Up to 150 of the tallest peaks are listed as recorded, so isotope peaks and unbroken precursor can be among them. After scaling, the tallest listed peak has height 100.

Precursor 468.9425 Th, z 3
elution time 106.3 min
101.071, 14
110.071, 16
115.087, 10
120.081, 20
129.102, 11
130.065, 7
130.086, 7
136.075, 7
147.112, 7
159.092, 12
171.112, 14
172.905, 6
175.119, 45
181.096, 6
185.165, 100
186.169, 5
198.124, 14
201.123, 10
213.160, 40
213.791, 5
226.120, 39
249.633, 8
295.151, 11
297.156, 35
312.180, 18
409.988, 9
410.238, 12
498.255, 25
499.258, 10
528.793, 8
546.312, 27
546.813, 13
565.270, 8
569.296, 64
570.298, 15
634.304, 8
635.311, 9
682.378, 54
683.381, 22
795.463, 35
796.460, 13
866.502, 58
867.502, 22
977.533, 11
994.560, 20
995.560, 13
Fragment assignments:
y1: 175.119
y2: 312.180
y3: 498.255
y3^2: 249.633
y4: 569.296
y5: 682.378
y6: 795.463
y7: 866.502
y8: 994.560
y9^2: 546.312
b2: 213.160
y2-17: 295.151
y8-17: 977.533
a2: 185.165
PQ-28 internal: 198.124
VT internal: 201.123
PQ internal: 226.120
PQA internal: 297.156
PQAL internal: 410.238
imm. Q: 101.071
imm. H: 110.071
imm. W: 159.092
a2 M+1: 186.169
y3 M+1: 499.258
y9^2 M+1: 546.813
y4 M+1: 570.298
y5 M+1: 683.381
y6 M+1: 796.460
y7 M+1: 867.502
y8 M+1: 995.560
Match: LVTPQALLAWHR
Confidence: secure, 99%
PTMs: none; Theoretical neutral mass: 1403.8038 Da; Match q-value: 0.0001; Precursor neutral mass: 1403.806 Da

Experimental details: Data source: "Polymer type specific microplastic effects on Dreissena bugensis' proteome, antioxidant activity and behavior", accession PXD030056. Organism of origin: Dreissena rostriformis bugensis. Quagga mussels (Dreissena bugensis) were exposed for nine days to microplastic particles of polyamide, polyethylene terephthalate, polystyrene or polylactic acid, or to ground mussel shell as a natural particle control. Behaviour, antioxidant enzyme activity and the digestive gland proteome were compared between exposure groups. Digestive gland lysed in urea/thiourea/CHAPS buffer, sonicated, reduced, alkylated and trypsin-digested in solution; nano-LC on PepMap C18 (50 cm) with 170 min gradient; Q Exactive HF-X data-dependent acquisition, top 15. The sample: material: digestive gland. Proteins were digested with trypsin. The data come from Q Exactive HF-X.